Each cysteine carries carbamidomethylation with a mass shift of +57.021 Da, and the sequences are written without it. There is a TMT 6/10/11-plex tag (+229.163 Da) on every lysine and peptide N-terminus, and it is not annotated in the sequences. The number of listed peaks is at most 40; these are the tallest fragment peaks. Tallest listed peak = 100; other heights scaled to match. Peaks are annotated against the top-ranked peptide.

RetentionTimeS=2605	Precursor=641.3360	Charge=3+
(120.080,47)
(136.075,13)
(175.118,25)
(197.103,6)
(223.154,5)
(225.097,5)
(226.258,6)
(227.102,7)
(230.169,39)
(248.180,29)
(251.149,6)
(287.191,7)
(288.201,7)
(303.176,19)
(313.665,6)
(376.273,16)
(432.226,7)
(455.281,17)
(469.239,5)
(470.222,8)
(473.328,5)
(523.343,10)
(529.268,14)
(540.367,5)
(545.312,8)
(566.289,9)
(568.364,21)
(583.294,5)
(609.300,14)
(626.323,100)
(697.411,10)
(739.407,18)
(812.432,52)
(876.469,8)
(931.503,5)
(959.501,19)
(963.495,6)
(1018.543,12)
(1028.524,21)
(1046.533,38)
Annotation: [(626.32, "y5"), (812.43, "b6"), (120.08, "imm F"), (230.17, "tag ion"), (1046.53, "b8"), (175.12, "y1"), (1028.52, "b8-H2O"), (568.36, "b4"), (303.18, "y2"), (959.50, "b7"), (739.41, "y6"), (455.28, "b3"), (609.30, "y5-NH3"), (529.27, "y4"), (1018.54, "a8"), (697.41, "b5"), (876.47, "y7"), (227.10, "internal PE"), (287.19, "b1"), (197.10, "internal SH-CO"), (313.67, "y5 2+"), (251.15, "internal HL"), (963.50, "y8"), (223.15, "internal HL-CO"), (931.50, "a7"), (540.37, "a4"), (225.10, "internal SH"), (583.29, "b9-H2O 2+")]
Leading candidate: GPALEDFSHLPPEQR [0.99]
Modified residues: only the fixed ones
Elemental formula: C83[13C]4H133N22[15N]O26
Precursor mass error: -1.8 ppm
Share of listed intensity explained: 81%
Cleavages seen: 12 of 14
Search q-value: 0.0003
Organism: Homo sapiens

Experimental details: In terms of species, the sample is from Homo sapiens. Sample conditions: strain: SaOS-2; material: osteosarcoma cells; tmt mix: MST4 overexpression and empty vector control, three replicates each. Proteolysis: trypsin. MS/MS on Orbitrap Fusion, fragmentation by HCD.